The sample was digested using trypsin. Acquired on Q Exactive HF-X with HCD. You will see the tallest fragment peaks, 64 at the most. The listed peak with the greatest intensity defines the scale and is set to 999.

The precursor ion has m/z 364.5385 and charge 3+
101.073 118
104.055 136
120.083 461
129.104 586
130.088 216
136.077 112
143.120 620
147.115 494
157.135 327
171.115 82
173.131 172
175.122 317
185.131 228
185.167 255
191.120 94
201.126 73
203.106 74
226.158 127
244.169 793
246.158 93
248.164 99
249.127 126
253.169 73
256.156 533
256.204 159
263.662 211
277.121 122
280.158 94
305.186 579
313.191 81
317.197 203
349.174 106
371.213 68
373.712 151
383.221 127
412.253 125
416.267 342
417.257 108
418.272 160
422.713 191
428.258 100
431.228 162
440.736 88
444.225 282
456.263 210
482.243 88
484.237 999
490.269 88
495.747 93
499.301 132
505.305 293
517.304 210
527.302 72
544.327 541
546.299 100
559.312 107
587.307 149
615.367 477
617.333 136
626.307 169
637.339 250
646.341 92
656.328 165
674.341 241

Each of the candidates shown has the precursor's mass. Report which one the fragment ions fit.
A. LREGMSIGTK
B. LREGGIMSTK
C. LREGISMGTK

The answer is A. Matched b and y ions stand at 8 for A, 4 for B and 5 for C.

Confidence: 99%
Matched peaks:
147.12: y1
248.16: y2
305.19: y3
418.27: y4
505.31: y5
456.26: b4
587.31: b5
674.34: b6
129.10: y1-H2O
130.09: y1-NH3
201.13: y4-NH3(2+)
253.17: b2-NH3
191.12: b3-H2O(2+)
656.33: b6-H2O
559.31: a5
646.34: a6
104.06: imm. M